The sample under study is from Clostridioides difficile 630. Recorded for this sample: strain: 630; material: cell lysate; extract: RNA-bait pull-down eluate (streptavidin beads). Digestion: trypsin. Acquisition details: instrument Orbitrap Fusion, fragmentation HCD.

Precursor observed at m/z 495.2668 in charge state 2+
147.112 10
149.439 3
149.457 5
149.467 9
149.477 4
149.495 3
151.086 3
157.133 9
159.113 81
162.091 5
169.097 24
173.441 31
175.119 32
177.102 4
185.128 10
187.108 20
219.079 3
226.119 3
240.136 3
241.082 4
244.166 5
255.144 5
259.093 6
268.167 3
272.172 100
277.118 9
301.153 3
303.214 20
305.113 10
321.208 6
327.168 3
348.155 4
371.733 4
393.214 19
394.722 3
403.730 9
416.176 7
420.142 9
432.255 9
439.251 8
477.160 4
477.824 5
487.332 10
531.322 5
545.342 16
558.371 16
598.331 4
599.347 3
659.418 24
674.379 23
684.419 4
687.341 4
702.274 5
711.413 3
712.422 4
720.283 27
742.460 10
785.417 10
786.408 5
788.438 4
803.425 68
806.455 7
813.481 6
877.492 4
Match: SVEEIEKR, very strong, 99%
Molecular formula: C41H72N12O16; Monoisotopic mass: 988.5189 Da; Matched intensity: 42%; Bond coverage: 6 of 7; Source protein: Quaternary amine transport ATP-binding protein (opuCA, Q18A90); Location: 107-114; Taxon: Clostridioides difficile; Measured neutral mass: 988.519 Da
Peaks accounted for: a2 159.113, b2-H2O 169.097, y1 175.119, b2 187.108, int EE-H2O 241.082, int EE 259.093, y2 303.214, y6-H2O^2 393.214, y3 432.255, y4 545.342, y5 674.379, y6-H2O 785.417, y6 803.425
Likely interfering peptide: LAM[Oxidation]TAAIRK (2+), giving y1 147.112, b2 185.128, y4 487.332, y5 558.371, y6 659.418, y7 806.455, y8 877.492